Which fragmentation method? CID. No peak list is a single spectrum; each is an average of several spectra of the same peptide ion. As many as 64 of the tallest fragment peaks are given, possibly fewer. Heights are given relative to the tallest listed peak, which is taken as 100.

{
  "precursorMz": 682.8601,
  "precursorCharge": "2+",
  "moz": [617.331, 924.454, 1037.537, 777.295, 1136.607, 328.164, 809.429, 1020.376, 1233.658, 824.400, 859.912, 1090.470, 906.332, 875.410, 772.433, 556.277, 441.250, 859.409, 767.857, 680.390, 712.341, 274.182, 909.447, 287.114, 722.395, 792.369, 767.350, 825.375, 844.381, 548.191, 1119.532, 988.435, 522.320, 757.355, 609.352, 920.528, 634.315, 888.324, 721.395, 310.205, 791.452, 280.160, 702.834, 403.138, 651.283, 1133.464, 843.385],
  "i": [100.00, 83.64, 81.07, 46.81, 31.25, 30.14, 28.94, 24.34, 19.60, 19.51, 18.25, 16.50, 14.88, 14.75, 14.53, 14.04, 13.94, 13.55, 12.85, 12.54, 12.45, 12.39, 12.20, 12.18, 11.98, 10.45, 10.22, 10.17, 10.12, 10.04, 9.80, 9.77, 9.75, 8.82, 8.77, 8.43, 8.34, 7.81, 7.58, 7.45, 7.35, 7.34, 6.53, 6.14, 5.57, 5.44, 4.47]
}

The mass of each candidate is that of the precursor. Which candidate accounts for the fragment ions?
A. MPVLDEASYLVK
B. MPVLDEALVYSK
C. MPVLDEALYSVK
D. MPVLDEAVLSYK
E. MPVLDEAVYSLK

(A)
Matches among the b and y ions: 14 for A, 11 for B, 12 for C, 11 for D and 11 for E.

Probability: 99%
Assigned peaks: 617.331 is y11²⁺, 924.454 is y8, 1037.537 is y9, 1136.607 is y10, 328.164 is b3, 809.429 is y7, 1233.658 is y11, 556.277 is b5, 441.250 is b4, 680.390 is y6, 825.375 is b8-H2O, 1119.532 is b10, 988.435 is b9-H2O, 522.320 is y4, 609.352 is y5, 310.205 is internal PVL, 403.138 is internal DEAS, 843.385 is b8